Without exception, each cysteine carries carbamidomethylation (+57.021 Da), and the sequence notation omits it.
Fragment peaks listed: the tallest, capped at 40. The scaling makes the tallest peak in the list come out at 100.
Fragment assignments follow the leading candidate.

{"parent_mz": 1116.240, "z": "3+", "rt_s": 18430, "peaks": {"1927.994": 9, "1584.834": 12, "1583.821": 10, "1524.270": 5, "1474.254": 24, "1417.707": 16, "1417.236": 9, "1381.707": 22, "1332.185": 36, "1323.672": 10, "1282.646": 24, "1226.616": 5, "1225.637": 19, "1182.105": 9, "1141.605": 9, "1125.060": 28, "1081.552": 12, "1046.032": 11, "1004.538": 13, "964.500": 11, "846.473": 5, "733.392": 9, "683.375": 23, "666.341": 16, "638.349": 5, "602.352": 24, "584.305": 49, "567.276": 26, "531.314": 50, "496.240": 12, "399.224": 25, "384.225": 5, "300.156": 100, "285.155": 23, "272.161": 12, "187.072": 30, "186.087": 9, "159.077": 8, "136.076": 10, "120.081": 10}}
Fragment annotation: imm Y = 136.08 | a2 = 159.08 | int. NA = 186.09 | b2 = 187.07 | a3 = 272.16 | int. VNA = 285.16 | b3 = 300.16 | int. VNAV = 384.23 | b4 = 399.22 | b5-NH3 = 496.24 | y5 = 531.31 | b6-NH3 = 567.28 | b6 = 584.31 | y6 = 602.35 | b7-NH3 = 666.34 | b7 = 683.38 | y7 = 733.39 | y8 = 846.47 | y19++ = 964.50 | y10 = 1004.54 | y20++ = 1046.03 | y21++ = 1081.55 | y22++ = 1125.06 | y11 = 1141.61 | y25++ = 1282.65 | y27++ = 1381.71 | y28++ = 1417.24 | y29++ = 1474.25 | y15 = 1583.82 | y15 isotope = 1584.83 | y19 = 1927.99
Proposed peptides: {"DALVNAVVDSLSAYGSTVSNLQHSALMAPSSLK at M+1": "90%"}
Molecular formula: C144H237N39O50S
Calculated monoisotopic mass: 3344.6922 Da
Matched intensity: 84%
Species: Homo sapiens
Precursor neutral mass: 3345.698 Da (M+1 peak)
Order not shown by the fragments: D1-A2, D9-L11, G15-V18, S19-Q22, S24-A25, P29-K33

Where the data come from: The sample was taken from Homo sapiens. Recorded for this sample: strain: RPE-1; material: cells; time: 32 h chase. Protease for the digest: trypsin. Method used for fragmentation: HCD.